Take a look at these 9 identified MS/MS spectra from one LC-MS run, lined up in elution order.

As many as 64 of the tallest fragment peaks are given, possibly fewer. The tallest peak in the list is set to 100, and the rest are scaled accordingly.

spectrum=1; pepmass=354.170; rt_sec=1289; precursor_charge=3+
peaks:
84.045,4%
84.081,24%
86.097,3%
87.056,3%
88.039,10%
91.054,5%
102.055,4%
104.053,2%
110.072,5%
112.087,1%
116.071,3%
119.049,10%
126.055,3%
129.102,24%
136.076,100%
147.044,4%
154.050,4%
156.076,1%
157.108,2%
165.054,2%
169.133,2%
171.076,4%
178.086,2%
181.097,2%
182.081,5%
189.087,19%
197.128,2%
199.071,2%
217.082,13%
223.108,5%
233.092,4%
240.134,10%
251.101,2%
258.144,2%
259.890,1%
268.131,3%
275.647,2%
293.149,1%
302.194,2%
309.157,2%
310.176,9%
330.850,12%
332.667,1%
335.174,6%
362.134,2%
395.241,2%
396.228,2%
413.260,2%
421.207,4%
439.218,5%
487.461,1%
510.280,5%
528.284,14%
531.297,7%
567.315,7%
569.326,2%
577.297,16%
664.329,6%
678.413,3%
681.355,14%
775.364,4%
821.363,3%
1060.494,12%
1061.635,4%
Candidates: {"YSENKEKY": 0.99}
Protein match: PC4 and SFRS1-interacting protein (PSIP1, O75475) | Organism: Homo sapiens
Fragment matches: 84.045 imm. E-H2O, 84.081 imm. K-NH3, 87.056 imm. N, 102.055 imm. E, 136.076 imm. Y, 182.081 y1, 223.108 a2, 233.092 b2-H2O, 251.101 b2, 275.647 y4-NH3^2+, 293.149 y2-NH3, 310.176 y2, 332.667 y5-NH3^2+, 362.134 b3-H2O, 421.207 y3-H2O, 439.218 y3, 567.315 y4, 664.329 y5-NH3, 681.355 y5, 1060.494 precursor

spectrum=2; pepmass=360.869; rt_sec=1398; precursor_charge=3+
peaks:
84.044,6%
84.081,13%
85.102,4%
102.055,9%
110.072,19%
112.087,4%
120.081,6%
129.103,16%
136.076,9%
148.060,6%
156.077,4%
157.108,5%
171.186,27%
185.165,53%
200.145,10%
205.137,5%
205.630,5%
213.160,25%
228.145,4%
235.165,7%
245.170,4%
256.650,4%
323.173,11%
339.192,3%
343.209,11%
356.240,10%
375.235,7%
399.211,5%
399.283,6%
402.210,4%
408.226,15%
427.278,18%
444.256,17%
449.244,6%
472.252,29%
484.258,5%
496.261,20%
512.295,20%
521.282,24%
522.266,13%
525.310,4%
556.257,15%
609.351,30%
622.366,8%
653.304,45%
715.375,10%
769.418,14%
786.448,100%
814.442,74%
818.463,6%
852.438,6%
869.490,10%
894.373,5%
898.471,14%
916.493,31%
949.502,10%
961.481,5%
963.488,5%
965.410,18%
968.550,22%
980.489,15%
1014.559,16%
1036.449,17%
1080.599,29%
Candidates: {"RVSEPHRSI": 0.90}
Protein match: Rho GTPase-activating protein 17 (ARHGAP17, Q68EM7) | Organism: Homo sapiens
Fragment matches: 84.044 imm. E-H2O, 102.055 imm. E, 110.072 imm. H, 112.087 imm. R-NH3, 120.081 b2-NH3^2+, 256.650 y4^2+, 343.209 b3, 375.235 y3, 444.256 a4, 472.252 b4, 512.295 y4, 609.351 y5, 949.502 b8, 1080.599 precursor

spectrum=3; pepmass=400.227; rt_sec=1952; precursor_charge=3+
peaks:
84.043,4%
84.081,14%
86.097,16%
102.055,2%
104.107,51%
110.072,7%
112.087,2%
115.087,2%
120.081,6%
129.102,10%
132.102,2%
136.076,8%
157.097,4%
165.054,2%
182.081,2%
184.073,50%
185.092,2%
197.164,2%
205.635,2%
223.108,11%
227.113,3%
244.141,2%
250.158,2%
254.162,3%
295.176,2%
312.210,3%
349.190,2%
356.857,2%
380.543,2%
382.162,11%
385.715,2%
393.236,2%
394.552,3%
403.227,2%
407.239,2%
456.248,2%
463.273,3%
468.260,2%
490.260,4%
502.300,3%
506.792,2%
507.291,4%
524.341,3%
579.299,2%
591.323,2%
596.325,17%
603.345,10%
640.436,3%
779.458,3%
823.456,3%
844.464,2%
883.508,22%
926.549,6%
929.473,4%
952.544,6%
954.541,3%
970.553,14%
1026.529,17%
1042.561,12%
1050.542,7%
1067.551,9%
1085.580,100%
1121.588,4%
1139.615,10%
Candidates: {"RPRADTVRDL": 0.99}
Protein match: Zinc finger protein 367 (ZNF367, Q7RTV3) | Organism: Homo sapiens
Fragment matches: 86.097 imm. L/I, 112.087 imm. R-NH3, 132.102 y1, 205.635 b3^2+, 254.162 b2, 349.190 b6^2+, 393.236 b3-NH3, 394.552 precursor-NH3^3+, 403.227 y3, 468.260 b8-NH3^2+, 502.300 y4, 579.299 b5-NH3, 596.325 b5, 603.345 y5, 952.544 b8, 1042.561 y9, 1050.542 b9-NH3

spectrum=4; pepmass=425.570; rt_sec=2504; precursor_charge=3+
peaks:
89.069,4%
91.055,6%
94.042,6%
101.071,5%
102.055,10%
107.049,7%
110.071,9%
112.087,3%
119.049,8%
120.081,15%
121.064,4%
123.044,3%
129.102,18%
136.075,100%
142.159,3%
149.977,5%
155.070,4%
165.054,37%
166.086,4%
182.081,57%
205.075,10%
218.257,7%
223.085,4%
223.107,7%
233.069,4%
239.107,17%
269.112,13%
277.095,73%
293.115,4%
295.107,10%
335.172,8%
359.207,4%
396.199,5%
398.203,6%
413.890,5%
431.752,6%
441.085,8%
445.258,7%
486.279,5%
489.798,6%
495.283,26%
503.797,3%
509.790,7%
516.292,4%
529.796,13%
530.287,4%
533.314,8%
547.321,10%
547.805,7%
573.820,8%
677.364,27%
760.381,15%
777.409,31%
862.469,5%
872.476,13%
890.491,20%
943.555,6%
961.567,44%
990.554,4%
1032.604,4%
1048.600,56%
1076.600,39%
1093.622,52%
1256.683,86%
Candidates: {"QQRPQRLVSY": 0.99}
Protein match: Uridine phosphorylase 1 (UPP1, Q16831) | Organism: Homo sapiens
Fragment matches: 101.071 a1, 112.087 imm. R-NH3, 136.075 imm. Y, 182.081 y1, 269.112 y2, 396.199 b3-NH3, 445.258 b7-H2O^2+, 495.283 b8-NH3^2+, 503.797 b8^2+, 509.790 y8^2+, 547.321 b9^2+, 573.820 y9^2+, 777.409 b6-NH3, 862.469 y7, 890.491 b7-NH3, 1076.600 b9-NH3, 1093.622 b9

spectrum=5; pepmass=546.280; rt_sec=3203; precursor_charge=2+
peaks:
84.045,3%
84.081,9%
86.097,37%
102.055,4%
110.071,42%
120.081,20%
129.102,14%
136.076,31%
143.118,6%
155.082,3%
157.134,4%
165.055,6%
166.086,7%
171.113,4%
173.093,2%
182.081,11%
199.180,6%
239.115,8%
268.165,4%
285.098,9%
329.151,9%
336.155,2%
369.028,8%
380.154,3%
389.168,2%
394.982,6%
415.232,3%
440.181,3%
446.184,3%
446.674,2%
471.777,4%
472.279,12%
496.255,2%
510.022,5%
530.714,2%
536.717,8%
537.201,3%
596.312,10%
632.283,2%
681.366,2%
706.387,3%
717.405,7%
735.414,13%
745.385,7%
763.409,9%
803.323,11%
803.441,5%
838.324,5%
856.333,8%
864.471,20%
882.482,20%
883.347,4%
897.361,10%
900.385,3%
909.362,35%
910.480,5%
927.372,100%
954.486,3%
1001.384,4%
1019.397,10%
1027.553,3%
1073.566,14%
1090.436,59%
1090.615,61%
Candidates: {"HTEKPGIFY": 0.99}
Protein match: Centrosome-associated protein ALMS1 (ALMS1, Q8TCU4) | Organism: Homo sapiens
Fragment matches: 84.045 imm. E-H2O, 84.081 imm. K-NH3, 86.097 imm. L/I, 102.055 imm. E, 110.071 imm. H, 120.081 imm. F, 136.076 imm. Y, 182.081 y1, 239.115 b2, 268.165 int. PGI, 329.151 y2, 415.232 int. PGIF, 496.255 b4, 596.312 y5, 735.414 a7, 745.385 b7-H2O, 763.409 b7, 882.482 a8, 910.480 b8, 954.486 y8

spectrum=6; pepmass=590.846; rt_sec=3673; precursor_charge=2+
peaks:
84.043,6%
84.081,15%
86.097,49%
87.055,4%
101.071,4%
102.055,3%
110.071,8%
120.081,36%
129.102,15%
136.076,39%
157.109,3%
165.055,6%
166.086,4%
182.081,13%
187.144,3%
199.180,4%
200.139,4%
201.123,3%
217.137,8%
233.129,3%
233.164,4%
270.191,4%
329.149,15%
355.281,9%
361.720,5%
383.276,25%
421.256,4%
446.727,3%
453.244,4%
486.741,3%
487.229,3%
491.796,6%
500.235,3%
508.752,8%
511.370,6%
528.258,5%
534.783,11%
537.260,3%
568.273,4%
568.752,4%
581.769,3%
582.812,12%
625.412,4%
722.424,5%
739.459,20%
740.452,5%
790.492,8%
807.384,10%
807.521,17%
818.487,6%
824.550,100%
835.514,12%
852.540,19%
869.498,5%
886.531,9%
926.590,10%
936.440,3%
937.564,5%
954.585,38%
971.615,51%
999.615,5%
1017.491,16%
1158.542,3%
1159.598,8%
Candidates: {"RIIKNNIFY": 0.99}
Protein match: Protein timeless homolog (TIMELESS, Q9UNS1) | Organism: Homo sapiens
Fragment matches: 84.081 imm. K-NH3, 86.097 imm. L/I, 87.055 imm. N, 120.081 imm. F, 136.076 imm. Y, 182.081 y1, 270.191 b2, 329.149 y2, 355.281 a3, 361.720 b6-NH3^2+, 383.276 b3, 491.796 b8-NH3^2+, 511.370 b4, 625.412 b5, 722.424 b6-NH3, 739.459 b6, 824.550 a7, 835.514 b7-NH3, 852.540 b7, 971.615 a8, 999.615 b8

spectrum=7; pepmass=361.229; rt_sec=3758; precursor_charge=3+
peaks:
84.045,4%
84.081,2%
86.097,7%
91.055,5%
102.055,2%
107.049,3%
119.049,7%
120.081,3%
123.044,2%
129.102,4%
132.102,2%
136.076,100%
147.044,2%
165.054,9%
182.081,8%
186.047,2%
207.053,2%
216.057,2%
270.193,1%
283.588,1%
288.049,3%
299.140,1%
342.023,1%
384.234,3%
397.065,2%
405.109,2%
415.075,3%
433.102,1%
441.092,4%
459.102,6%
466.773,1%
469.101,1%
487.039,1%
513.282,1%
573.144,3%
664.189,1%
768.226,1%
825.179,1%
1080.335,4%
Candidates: {"RLNEPIKVL": 0.90}
Protein match: Structural maintenance of chromosomes protein 4 (SMC4, Q9NTJ3) | Organism: Homo sapiens
Fragment matches: 84.045 imm. E-H2O, 84.081 imm. K-NH3, 86.097 imm. L/I, 102.055 imm. E, 132.102 y1, 270.193 b2, 384.234 b3, 513.282 b4

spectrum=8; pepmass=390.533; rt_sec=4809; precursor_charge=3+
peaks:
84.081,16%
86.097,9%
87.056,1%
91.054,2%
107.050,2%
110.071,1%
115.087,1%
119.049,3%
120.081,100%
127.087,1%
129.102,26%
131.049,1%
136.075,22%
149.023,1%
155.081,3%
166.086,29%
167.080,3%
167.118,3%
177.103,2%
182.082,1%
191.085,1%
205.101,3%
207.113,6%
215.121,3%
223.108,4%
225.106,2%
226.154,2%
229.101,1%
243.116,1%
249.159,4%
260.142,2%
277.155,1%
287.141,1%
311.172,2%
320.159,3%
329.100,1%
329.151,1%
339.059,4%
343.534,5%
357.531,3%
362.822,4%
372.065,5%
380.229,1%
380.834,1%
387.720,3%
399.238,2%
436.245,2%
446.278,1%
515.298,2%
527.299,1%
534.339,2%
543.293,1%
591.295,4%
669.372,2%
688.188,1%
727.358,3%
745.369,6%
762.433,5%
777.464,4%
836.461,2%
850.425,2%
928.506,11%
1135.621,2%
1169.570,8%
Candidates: {"KMPKFSMPGF": 0.90}
Protein match: Neuroblast differentiation-associated protein AHNAK (AHNAK, Q09666) | Organism: Homo sapiens
Fragment matches: 84.081 imm. K-NH3, 120.081 imm. F, 166.086 y1, 223.108 y2, 243.116 b2-NH3, 260.142 b2, 320.159 y3, 591.295 int. PKFSM, 850.425 b7

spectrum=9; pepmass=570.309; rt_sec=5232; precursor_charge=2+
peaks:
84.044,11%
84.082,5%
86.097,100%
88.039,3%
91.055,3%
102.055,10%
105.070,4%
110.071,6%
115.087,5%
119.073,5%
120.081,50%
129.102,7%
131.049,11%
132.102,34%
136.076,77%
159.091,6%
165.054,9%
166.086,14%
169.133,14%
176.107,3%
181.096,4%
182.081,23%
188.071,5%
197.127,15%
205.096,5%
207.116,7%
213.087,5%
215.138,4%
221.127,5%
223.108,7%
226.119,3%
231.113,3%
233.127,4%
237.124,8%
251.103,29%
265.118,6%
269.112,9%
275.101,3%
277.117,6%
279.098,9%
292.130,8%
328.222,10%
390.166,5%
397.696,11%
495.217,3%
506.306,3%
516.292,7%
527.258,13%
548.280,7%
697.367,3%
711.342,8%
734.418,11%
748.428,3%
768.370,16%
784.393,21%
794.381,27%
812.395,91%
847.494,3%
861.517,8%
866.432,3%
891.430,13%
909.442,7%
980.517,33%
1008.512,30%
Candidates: {"DYLRYTPVL": 0.99}
Protein match: Reduced folate transporter (SLC19A1, P41440) | Organism: Homo sapiens
Fragment matches: 86.097 imm. L/I, 88.039 a1, 132.102 y1, 136.076 imm. Y, 169.133 int. PV-CO, 197.127 int. PV, 237.124 int. YT-CO, 251.103 a2, 265.118 int. YT, 279.098 b2, 328.222 y3, 397.696 b6-H2O^2+, 548.280 b4, 711.342 b5, 748.428 y6, 784.393 a6, 794.381 b6-H2O, 812.395 b6, 861.517 y7, 891.430 b7-H2O, 909.442 b7, 980.517 a8, 1008.512 b8

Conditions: The sample under study is from Homo sapiens. The sample: extract: MHC class I immunoprecipitated peptides. The peptides went into the measurement without being digested by a protease. Instrument: orbitrap.